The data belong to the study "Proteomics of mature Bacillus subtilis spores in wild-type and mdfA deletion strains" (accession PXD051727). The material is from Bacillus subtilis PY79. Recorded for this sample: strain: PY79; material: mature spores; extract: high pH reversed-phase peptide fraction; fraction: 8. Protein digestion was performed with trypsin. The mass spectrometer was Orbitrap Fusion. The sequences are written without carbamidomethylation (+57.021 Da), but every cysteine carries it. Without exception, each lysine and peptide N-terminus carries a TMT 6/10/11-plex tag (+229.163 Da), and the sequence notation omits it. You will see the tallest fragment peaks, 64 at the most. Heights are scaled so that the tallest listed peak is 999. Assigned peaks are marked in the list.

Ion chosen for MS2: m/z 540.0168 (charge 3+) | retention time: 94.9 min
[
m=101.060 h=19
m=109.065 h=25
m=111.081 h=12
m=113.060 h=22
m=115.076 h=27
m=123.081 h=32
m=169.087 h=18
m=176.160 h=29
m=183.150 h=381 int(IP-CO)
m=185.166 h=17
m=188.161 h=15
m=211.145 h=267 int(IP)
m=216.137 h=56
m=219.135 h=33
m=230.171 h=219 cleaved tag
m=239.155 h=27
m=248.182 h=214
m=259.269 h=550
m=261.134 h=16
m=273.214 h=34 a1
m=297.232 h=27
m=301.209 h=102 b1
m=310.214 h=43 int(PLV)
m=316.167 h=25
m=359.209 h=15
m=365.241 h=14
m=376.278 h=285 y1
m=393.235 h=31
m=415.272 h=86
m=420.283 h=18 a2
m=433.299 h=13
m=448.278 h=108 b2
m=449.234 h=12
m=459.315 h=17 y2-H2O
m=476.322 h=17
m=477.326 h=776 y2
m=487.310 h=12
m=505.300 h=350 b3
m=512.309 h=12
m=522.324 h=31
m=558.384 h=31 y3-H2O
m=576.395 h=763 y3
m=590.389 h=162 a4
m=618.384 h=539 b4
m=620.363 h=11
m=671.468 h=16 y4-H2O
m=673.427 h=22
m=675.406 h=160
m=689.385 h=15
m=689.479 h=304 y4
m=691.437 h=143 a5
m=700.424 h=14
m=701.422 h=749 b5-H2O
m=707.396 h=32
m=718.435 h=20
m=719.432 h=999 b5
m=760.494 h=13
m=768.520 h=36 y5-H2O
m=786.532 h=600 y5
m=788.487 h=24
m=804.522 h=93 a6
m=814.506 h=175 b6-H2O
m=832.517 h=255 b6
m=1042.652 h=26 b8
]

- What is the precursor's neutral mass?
  1617.029 Da. Working: subtract the proton mass 1.00728 from the m/z, then multiply by 3.

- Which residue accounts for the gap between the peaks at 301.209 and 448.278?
  Delta = 147.069; match: phenylalanine (F) (residue mass 147.068).

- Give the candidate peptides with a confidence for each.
  * AFGLTIPLVTK (very high, 99%)

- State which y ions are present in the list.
  y1, y2, y3, y4 and y5.